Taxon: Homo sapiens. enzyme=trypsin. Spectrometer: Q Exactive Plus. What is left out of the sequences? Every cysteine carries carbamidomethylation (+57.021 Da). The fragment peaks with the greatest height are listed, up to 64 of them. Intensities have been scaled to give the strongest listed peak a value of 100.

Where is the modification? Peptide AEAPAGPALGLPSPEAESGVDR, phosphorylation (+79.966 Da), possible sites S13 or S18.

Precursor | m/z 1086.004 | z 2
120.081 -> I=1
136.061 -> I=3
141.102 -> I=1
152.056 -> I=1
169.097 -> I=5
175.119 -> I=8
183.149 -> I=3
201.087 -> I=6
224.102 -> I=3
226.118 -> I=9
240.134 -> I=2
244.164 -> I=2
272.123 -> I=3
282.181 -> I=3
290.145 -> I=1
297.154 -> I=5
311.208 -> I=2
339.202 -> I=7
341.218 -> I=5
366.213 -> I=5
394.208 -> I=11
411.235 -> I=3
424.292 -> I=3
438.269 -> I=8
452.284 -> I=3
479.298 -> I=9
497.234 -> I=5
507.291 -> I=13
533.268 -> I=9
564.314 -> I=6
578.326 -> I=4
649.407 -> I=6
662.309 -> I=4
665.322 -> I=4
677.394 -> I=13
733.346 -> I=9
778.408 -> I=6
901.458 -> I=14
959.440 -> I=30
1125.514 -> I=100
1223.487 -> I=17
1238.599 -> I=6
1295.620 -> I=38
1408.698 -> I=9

What is seen for y5 at 533.268, y7 at 733.346 and y9 at 959.440 fits S13 and does not fit S18. The modification is on S13: AEAPAGPALGLPS(+79.97)PEAESGVDR.

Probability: 0.99
Marked peaks:
internal AP-CO	141.102
internal AP	169.097
y1	175.119
b2	201.087
internal PAG	226.118
internal APA	240.134
b3	272.123
internal PAL	282.181
y2	290.145
internal APAG	297.154
internal GPAL	339.202
internal PAGPA	394.208
internal PALGL	452.284
b6	497.234
internal PAGPAL	507.291
y5	533.268
y6	662.309
b8	665.322
y7	733.346
b9	778.408
y19-H3PO4(2+)	901.458
y9	959.440
y11-H3PO4	1125.514
y11	1223.487
y12-H3PO4	1238.599
y13-H3PO4	1295.620
y14-H3PO4	1408.698